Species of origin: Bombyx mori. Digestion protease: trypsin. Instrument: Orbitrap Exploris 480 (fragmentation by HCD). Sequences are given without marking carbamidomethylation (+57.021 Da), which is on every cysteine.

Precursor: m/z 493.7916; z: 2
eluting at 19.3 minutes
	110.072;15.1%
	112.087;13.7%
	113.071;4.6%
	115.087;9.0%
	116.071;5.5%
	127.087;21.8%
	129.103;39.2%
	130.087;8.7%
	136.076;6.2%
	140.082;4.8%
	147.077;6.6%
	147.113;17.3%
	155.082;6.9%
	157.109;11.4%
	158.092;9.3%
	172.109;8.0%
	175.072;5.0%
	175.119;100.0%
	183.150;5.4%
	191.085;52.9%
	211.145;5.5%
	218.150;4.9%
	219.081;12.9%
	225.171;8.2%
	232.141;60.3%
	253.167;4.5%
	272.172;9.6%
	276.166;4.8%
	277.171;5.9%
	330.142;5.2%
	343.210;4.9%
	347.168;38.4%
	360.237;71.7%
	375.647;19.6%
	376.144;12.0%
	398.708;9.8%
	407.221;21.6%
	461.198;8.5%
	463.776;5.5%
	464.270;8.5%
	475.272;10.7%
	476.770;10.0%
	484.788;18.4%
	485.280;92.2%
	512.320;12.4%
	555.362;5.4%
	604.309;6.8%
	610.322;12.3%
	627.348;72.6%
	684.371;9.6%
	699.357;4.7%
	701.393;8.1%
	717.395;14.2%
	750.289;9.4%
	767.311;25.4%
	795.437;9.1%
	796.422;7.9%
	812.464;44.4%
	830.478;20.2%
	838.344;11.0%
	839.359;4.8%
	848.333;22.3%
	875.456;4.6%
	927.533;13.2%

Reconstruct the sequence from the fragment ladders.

The neutral mass calculated from the precursor m/z 493.7916 and charge 2+ is 985.569 Da.

The y ladder begins at 19.018 (water plus a proton) and is read from the C-terminus:
y1 175.119: +156.101 = R
y3 360.237: +185.118 = a gap that could be G + K
y5 604.309: +244.072 = a gap that could be D + E, or M(+15.99) + P
y6 717.395: +113.086 = L/I
y7 830.478: +113.083 = L/I
Spacing between the final y ion and MH+: 156.10 = R

In the b series, reading runs from the N-terminus and begins at a proton (1.007):
b 512.320: +511.313 = an open gap
b 627.348: +115.028 = maybe D
b 684.371: +57.023 = G
b 812.464: +128.093 = K
(MH+ - H2O) less the final b ion: 156.10 = R

Across the two ladders, b 512.320 to the complement of y 604.309: 129.05 = E

Reading, N- to C-terminus: RLLE[115.028]GKR (unresolved stretches are given as masses). L is written for L/I.

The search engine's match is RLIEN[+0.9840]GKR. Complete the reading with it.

The gap of 115.028 is N[+0.9840], calculated 115.027.
The peptide's calculated mass is 985.567 Da.

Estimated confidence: 99%
Fragment matches:
175.119  y1
485.280  prec-NH3++
627.348  b5
360.237  y3
812.464  b7
830.478  y7
484.788  prec-H2O++
717.395  y6
112.087  imm(R-NH3)
512.320  b4
610.322  b5-NH3
157.109  y1-H2O
684.371  b6
158.092  y1-NH3
795.437  b7-NH3
604.309  y5
343.210  y3-NH3
253.167  b2-NH3